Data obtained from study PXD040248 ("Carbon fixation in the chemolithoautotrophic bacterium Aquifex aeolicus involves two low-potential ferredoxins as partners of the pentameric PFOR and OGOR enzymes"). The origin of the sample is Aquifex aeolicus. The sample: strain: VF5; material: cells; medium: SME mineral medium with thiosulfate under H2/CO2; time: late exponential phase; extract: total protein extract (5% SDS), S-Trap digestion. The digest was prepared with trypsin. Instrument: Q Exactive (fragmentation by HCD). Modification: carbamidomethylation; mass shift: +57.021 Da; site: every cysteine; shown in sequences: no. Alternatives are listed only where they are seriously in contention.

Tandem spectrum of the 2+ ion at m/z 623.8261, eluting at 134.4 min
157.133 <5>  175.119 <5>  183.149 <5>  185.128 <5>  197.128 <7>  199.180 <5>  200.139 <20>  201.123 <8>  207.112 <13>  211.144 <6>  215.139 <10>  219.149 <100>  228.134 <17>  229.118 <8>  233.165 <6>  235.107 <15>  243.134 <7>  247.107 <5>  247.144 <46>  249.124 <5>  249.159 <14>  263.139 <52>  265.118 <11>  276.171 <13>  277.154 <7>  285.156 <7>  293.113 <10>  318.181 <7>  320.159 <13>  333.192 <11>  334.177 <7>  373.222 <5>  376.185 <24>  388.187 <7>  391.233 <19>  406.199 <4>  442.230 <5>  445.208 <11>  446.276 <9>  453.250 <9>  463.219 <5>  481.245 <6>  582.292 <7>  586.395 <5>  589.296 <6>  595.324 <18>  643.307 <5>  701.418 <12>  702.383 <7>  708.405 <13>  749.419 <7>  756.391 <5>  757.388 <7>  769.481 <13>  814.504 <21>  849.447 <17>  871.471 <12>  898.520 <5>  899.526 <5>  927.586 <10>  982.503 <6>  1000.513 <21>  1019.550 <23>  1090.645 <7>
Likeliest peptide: FVEYLGFKPF (0.99)
Share of listed intensity explained: 47%
Bonds covered: 6 of 9
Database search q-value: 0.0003
Source protein: 4-diphosphocytidyl-2-C-methyl-D-erythritol kinase (ispE, O67060)
Residues: 225-234
Protein's organism: Aquifex aeolicus
Measured neutral mass: 1245.638 Da
Order not fixed by the main ion series: F1-V2, G6-F7, P9-F10
Explained peaks:
157.133 <5> [?]  175.119 <5> [?]  183.149 <5> [?]  185.128 <5> [?]  197.128 <7> [?]  199.180 <5> [?]  200.139 <20> [?]  201.123 <8> [?]  207.112 <13> [?]  211.144 <6> [?]  215.139 <10> [?]  219.149 <100> [a2+]  228.134 <17> [?]  229.118 <8> [?]  233.165 <6> [?]  235.107 <15> [?]  243.134 <7> [?]  247.107 <5> [?]  247.144 <46> [b2+]  249.124 <5> [?]  249.159 <14> [?]  263.139 <52> [y2+]  265.118 <11> [?]  276.171 <13> [?]  277.154 <7> [?]  285.156 <7> [?]  293.113 <10> [?]  318.181 <7> [int LGF]  320.159 <13> [?]  333.192 <11> [int GFK]  334.177 <7> [int YLG]  373.222 <5> [y3-H2O+]  376.185 <24> [b3+]  388.187 <7> [int EYL-H2O]  391.233 <19> [y3+]  406.199 <4> [int EYL]  442.230 <5> [?]  445.208 <11> [?]  446.276 <9> [int LGFK]  453.250 <9> [?]  463.219 <5> [int EYLG]  481.245 <6> [int YLGF]  582.292 <7> [?]  586.395 <5> [?]  589.296 <6> [?]  595.324 <18> [y5+]  643.307 <5> [?]  701.418 <12> [?]  702.383 <7> [?]  708.405 <13> [y6+]  749.419 <7> [?]  756.391 <5> [?]  757.388 <7> [?]  769.481 <13> [?]  814.504 <21> [?]  849.447 <17> [?]  871.471 <12> [y7+]  898.520 <5> [?]  899.526 <5> [?]  927.586 <10> [?]  982.503 <6> [y8-H2O+]  1000.513 <21> [y8+]  1019.550 <23> [?]  1090.645 <7> [?]